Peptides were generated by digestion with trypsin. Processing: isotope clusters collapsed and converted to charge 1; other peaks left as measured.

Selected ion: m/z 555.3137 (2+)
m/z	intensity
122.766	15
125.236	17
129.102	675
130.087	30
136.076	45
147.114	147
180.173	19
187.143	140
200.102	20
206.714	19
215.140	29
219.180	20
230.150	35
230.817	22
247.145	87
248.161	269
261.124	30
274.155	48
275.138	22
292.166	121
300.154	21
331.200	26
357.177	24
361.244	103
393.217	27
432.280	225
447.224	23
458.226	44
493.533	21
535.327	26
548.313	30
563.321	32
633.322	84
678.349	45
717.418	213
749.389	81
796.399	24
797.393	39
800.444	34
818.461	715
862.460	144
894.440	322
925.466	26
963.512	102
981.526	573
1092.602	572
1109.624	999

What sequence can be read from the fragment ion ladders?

Precursor neutral mass is 1108.613 Da (m/z 555.3137, charge state 2+).

The y ladder begins at 19.018 (water plus a proton) and is read from the C-terminus:
y1 147.114: +128.096 = K
y2 248.161: +101.047 = T
y3 361.244: +113.083 = L/I
y4 432.280: +71.036 = A
y 717.418: +285.138 = a gap consistent with E + R, or V + W
y 818.461: +101.043 = T
y 981.526: +163.065 = Y
Remainder from the last y ion to MH+: 128.09 = K

Beginning at a proton (1.007), read the b ions from the N-terminus:
b2 292.166: +291.159 = a gap consistent with K + Y
b3 393.217: +101.051 = T
b5 563.321: +170.104 = a gap consistent with A + V, or G + L/I
b6 678.349: +115.028 = tentatively D
b7 749.389: +71.040 = A
b8 862.460: +113.071 = L/I
b9 963.512: +101.052 = T
What is left from the last b ion to MH+ less water: 128.10 = K

Partial sequence: KYT{170.104}{115.028}ALTK. L is written for L/I.

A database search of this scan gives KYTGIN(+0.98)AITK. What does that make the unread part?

170.104: GI, 170.106 by calculation
115.028: N(+0.98), 115.027 by calculation
The peptide's calculated mass is 1108.613 Da.

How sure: 0.98
Peak labels:
1109.62 → parent
818.46 → y8
129.10 → y1-18
981.53 → y9
248.16 → y2
432.28 → y4
717.42 → y7
147.11 → y1
862.46 → b8
187.14 → internal IT-28
292.17 → b2
361.24 → y3
963.51 → b9
749.39 → b7
274.16 → y5(2+)
136.08 → immonium Y
678.35 → b6
230.15 → y2-18
800.44 → y8-18
563.32 → b5
130.09 → y1-17
215.14 → internal IT
393.22 → b3
535.33 → a5
357.18 → internal GIN(+0.98)A
275.14 → b2-17
300.15 → internal IN(+0.98)A